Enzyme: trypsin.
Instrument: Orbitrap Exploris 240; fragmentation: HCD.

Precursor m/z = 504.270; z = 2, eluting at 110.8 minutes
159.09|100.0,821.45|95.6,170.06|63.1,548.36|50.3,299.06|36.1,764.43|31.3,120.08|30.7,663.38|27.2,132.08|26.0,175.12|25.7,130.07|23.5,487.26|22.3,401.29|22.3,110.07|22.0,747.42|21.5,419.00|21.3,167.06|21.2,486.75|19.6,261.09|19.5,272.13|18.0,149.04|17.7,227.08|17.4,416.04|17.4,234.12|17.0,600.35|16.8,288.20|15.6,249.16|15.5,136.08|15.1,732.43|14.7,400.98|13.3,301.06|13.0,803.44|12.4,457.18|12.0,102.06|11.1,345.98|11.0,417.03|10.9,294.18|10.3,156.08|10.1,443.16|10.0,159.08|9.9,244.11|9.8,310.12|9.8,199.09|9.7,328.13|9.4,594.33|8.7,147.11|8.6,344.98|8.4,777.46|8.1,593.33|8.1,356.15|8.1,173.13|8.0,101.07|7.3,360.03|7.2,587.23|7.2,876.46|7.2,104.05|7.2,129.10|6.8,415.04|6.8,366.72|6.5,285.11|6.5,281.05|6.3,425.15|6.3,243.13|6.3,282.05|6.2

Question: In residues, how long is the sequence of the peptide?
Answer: It contains 8 residues.

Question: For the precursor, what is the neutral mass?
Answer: 1006.525 Da, i.e. (m/z − 1.00728) × 2.

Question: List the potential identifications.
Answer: WGTDFILR
Conf.: high, 99%

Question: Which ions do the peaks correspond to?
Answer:
| m/z | ion |
|---|---|
| 120.08 | Imm-F |
| 159.09 | Imm-W |
| 175.12 | y1 |
| 244.11 | b2 |
| 288.20 | y2 |
| 401.29 | y3 |
| 548.36 | y4 |
| 663.38 | y5 |
| 764.43 | y6 |
| 803.44 | y7-H2O |
| 821.45 | y7 |